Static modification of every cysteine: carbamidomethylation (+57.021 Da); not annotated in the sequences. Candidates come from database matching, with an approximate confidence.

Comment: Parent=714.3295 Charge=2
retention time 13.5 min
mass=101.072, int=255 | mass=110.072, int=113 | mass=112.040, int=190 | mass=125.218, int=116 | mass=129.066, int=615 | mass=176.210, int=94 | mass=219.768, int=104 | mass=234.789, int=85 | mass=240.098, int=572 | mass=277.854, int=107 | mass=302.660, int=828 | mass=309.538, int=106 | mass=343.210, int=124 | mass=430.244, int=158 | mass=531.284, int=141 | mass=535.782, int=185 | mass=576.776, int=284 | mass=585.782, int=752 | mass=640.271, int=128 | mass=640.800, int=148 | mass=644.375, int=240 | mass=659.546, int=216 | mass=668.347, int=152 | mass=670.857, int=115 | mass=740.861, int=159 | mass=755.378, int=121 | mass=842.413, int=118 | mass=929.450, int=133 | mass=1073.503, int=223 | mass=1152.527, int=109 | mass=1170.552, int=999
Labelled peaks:
343.210,y3
430.244,y4
531.284,y5
668.347,y6
755.378,y7
842.413,y8
929.450,y9
1073.503,y11
1170.552,y12
585.782,y12++
1152.527,y12-H2O
576.776,y12-H2O++
640.800,y13-H2O++
240.098,b2-H2O
101.072,immonium Q
110.072,immonium H
First choice: [+42.0106]-SQPGSSSSHTSPAR
How sure: 99%
Other contenders: none
Molecular formula: C56H90N20O24
Monoisotopic mass: 1426.6437 Da
Error: +0.5 ppm
Intensity explained: 57%
Bonds covered: 9 of 13
Taxon: Echinococcus multilocularis
Order taken from the database: S1-Q2, G4-S5, P12-R14

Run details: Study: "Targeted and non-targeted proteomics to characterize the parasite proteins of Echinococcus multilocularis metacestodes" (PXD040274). Species: Echinococcus multilocularis. Conditions of this sample: material: metacestode vesicle tissue; method: nanoLC C18, Q Exactive, data-dependent label-free. Digest: trypsin. Fragmentation type: HCD.